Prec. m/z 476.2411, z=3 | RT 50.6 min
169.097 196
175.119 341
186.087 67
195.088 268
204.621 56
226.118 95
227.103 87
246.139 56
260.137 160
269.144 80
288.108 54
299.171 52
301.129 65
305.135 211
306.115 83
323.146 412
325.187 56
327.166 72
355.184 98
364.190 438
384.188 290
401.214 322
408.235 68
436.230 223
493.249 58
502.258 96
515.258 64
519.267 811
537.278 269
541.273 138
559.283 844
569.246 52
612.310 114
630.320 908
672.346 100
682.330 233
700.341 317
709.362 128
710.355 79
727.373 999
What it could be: {"HGQLTYPAGTPER": "confident, 99%"}
Formula: C62H95N19O20
Error: +1.0 ppm
Matched intensity: 93%
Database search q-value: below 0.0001
Organism: Ruegeria pomeroyi
Order not fixed by the main ion series: H1-G2, P11-E12
Explained peaks:
169.097 196 int. PA
175.119 341 y1
186.087 67 int. GQ
195.088 268 b2
204.621 56 unknown
226.118 95 int. PAG
227.103 87 int. PE
246.139 56 unknown
260.137 160 b5-H2O²⁺
269.144 80 b5²⁺
288.108 54 unknown
299.171 52 int. GQL
301.129 65 unknown
305.135 211 b3-H2O
306.115 83 unknown
323.146 412 b3
325.187 56 unknown
327.166 72 int. PAGT
355.184 98 y7-H2O²⁺
364.190 438 y7²⁺
384.188 290 y3-NH3
401.214 322 y3
408.235 68 a4
436.230 223 b4
493.249 58 unknown
502.258 96 y4
515.258 64 unknown
519.267 811 b5-H2O
537.278 269 b5
541.273 138 y5-H2O
559.283 844 y5
569.246 52 unknown
612.310 114 y6-H2O
630.320 908 y6
672.346 100 a6
682.330 233 b6-H2O
700.341 317 b6
709.362 128 y7-H2O
710.355 79 unknown
727.373 999 y7

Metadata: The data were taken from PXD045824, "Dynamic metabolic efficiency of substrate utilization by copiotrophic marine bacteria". The study covers Alteromonas macleodii and Ruegeria pomeroyi DSS-3. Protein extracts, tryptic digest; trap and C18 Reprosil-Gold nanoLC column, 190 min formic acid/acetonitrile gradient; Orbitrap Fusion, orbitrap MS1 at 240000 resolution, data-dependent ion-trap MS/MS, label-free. Sample details: strain: DSS-3; material: cells; medium: acetate. enzyme=trypsin. MS instrument: Orbitrap Fusion.